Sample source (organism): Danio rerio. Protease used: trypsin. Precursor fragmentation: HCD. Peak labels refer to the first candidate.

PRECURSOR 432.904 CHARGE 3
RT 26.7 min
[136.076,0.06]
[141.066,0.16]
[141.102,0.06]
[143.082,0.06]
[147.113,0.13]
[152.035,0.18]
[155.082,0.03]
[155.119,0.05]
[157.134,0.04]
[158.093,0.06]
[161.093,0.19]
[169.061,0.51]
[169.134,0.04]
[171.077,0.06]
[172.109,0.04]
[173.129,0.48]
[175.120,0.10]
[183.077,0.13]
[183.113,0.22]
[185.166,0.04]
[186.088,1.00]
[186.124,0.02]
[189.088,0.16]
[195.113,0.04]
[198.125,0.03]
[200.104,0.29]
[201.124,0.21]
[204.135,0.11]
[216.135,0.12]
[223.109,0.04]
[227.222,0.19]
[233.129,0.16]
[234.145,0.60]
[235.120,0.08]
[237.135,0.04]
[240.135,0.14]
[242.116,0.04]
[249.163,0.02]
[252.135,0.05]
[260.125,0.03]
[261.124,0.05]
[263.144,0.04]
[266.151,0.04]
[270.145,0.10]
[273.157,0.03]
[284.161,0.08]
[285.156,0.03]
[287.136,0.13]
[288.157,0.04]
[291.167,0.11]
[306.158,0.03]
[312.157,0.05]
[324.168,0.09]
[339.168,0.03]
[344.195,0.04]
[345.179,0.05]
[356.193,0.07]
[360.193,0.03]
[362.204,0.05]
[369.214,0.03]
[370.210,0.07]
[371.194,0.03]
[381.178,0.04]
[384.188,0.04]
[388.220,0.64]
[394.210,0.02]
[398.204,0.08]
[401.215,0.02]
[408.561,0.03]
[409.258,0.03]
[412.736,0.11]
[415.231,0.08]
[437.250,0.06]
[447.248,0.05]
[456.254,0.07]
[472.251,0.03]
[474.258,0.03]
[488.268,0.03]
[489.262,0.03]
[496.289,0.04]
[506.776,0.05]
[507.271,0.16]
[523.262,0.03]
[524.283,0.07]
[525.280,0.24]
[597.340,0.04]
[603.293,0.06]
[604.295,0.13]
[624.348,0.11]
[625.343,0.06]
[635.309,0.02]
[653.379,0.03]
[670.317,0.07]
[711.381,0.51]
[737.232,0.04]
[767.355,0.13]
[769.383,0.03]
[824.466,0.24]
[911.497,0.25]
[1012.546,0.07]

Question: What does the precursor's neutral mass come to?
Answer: Multiplying (m/z − 1.00728) by 3 gives a neutral mass of 1295.690 Da.

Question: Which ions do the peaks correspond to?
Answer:
147.113: y1
158.093: a2
161.093: int. TS-CO
169.061: b2-NH3
171.077: int. TS-H2O
173.129: int. VT-CO
183.113: int. VT-H2O
186.088: b2
186.124: y2-H2O
189.088: int. TS
201.124: int. VT
204.135: y2
235.120: int. HP
237.135: int. VH
242.116: int. PSG
263.144: y5++
270.145: int. VTS-H2O
273.157: y3-H2O
285.156: b3
288.157: int. VTS
291.167: y3
306.158: int. SVH-H2O
324.168: int. SVH
356.193: y7++
370.210: y4-H2O
371.194: y4-NH3
388.220: y4
412.736: y8++
437.250: int. LSVH
447.248: y9-H2O++
456.254: y9++
506.776: y10++
507.271: y5-H2O
525.280: y5
624.348: y6
711.381: y7
824.466: y8
911.497: y9
1012.546: y10

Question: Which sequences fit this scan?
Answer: GQVTSLSVHPSGK (99%)

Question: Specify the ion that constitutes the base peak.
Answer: m/z 186.088 is assigned as b2, that is, the first 2 residues (GQ), charge 1+.

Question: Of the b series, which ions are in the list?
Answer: b2 and b3.